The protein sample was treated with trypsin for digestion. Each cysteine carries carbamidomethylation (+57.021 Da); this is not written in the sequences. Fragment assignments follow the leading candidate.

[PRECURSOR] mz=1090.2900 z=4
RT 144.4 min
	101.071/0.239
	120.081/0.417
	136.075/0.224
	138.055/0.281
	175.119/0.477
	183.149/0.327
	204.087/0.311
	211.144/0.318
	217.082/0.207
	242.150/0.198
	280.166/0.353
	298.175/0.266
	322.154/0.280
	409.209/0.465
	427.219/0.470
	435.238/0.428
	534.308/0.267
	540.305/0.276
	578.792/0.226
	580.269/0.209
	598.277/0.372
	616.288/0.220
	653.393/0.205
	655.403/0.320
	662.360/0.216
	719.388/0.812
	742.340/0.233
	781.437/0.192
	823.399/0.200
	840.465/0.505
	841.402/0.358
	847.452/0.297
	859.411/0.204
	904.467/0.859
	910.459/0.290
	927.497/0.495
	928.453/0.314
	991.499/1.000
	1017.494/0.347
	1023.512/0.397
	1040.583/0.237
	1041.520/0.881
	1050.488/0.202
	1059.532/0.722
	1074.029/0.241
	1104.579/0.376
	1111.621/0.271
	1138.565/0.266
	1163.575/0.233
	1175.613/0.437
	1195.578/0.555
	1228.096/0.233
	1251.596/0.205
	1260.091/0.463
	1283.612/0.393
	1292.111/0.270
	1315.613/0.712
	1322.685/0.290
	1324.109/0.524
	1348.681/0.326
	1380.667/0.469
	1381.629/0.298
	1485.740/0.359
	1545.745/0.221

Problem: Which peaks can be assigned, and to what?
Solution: 175.119 (y1 +R) | 322.154 (y2 +M(ox)) | 435.238 (y3 +L) | 534.308 (y4 +V) | 662.360 (y5 +Q) | 719.388 (y6 +G) | 847.452 (y7 +Q) | 904.467 (y8 +G) | 991.499 (y9 +S) | 1104.579 (y10 +L) | 1175.613 (y11 +A) | 1322.685 (y12 +F) | 1017.494 (y17++) | 1074.029 (y18++ +L) | 1195.578 (y20++ +DQ) | 1260.091 (y21++ +E) | 1324.109 (y22++ +Q) | 1380.667 (y23++ +L) | 616.288 (b7) | 859.411 (b10 +GSV) | 1059.532 (b12 +SL) | 1485.740 (b16) | 840.465 (y8-CH4SO) | 927.497 (y9-CH4SO) | 1040.583 (y10-CH4SO) | 1111.621 (y11-CH4SO) | 1163.575 (y20-CH4SO++) | 1228.096 (y21-CH4SO++) | 1251.596 (y21-NH3++) | 1315.613 (y22-NH3++) | 598.277 (b7-H2O) | 742.340 (b9-H2O) | 841.402 (b10-H2O) | 1041.520 (b12-H2O) | 1138.565 (b13-H2O) | 183.149 (int(LP-CO)) | 211.144 (int(LP)) | 217.082 (int(SE)) | 242.150 (int(LQ)) | 280.166 (int(SLP-H2O)) | 298.175 (int(SLP)) | 427.219 (int(PLSE)) | 540.305 (int(PLSEL)) | 101.071 (Imm-Q) | 120.081 (Imm-F)

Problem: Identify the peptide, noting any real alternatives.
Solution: GEGTGTLGSVSLPLSELLQEDQLCLDHWFALSGQGQVLM(ox)R, probability 0.99

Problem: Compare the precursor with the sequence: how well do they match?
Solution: The computed m/z is 1090.2912; the error is therefore -1.1 ppm.

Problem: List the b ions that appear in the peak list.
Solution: b7, b10, b12 and b16.

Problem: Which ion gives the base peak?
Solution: At m/z 991.499 the ion is y9, which denotes the last 9 residues (SGQGQVLMR), charge 1+.

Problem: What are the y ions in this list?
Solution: y1, y2, y3, y4, y5, y6, y7, y8, y9, y10, y11, y12, y17, y18, y20, y21, y22 and y23.